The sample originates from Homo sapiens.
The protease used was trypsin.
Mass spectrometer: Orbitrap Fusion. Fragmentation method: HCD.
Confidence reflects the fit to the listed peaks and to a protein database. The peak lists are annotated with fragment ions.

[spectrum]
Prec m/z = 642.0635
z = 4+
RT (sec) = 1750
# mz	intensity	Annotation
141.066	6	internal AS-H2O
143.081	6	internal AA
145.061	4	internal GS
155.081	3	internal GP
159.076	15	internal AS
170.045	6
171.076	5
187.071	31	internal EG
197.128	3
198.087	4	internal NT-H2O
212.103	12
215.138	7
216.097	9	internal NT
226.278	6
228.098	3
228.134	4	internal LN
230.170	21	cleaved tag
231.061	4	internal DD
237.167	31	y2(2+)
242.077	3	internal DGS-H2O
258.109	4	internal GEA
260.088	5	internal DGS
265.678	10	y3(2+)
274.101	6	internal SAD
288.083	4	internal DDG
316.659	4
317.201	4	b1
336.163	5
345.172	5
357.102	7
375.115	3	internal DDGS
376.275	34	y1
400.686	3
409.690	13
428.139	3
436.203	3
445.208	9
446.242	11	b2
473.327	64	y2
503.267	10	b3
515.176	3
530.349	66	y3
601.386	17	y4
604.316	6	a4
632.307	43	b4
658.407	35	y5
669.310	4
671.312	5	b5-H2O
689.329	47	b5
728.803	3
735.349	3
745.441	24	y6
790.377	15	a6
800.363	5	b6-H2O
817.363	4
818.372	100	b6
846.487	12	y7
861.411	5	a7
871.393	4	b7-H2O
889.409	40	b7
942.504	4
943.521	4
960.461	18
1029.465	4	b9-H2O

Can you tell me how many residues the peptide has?
Its length is 23 residues.

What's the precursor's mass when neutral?
It comes to 2564.225 Da, via (m/z − 1.00728) × 4.

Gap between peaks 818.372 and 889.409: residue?
Gap: 71.037 | Match: alanine (A) | Residue mass: 71.037

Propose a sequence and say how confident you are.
{"[+229.1629]-SEGEGEAASADDGSLNTSGAGPK[+229.1629]": "very strong"}

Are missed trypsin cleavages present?
There are none.

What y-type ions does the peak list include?
y1, y2, y3, y4, y5, y6 and y7.

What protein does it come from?
BRISC and BRCA1-A complex member 1 (BABAM1, Q9NWV8), residues 49 to 71.